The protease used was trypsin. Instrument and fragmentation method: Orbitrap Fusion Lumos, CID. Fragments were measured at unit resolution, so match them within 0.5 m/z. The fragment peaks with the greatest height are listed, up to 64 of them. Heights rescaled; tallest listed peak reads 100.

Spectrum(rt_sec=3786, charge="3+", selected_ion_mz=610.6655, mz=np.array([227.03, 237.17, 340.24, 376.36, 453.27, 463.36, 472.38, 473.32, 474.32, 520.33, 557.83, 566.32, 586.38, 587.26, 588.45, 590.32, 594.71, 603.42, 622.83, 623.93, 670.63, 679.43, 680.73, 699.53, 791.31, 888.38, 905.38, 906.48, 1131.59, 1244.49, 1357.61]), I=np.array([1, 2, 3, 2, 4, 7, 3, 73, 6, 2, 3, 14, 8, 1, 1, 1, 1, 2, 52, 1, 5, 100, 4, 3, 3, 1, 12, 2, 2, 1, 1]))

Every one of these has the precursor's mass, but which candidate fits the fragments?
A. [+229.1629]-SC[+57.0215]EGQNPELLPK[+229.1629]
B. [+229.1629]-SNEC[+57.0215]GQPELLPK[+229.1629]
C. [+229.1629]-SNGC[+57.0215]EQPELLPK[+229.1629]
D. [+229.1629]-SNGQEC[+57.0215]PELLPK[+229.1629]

(A)
The matched b and y ions number 12 for A, 10 for B, 10 for C and 10 for D.

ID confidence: secure, 99%
Interpreted peaks: y1 376.36 | b6^2+ 453.27 | y6^2+ 463.36 | y2 473.32 | y2 isotope 474.32 | b8^2+ 566.32 | y3 586.38 | y3 isotope 587.26 | b9^2+ 622.83 | b10^2+ 679.43 | y4 699.53 | b5 791.31 | b6 905.38 | b6 isotope 906.48 | b9 1244.49 | b10 1357.61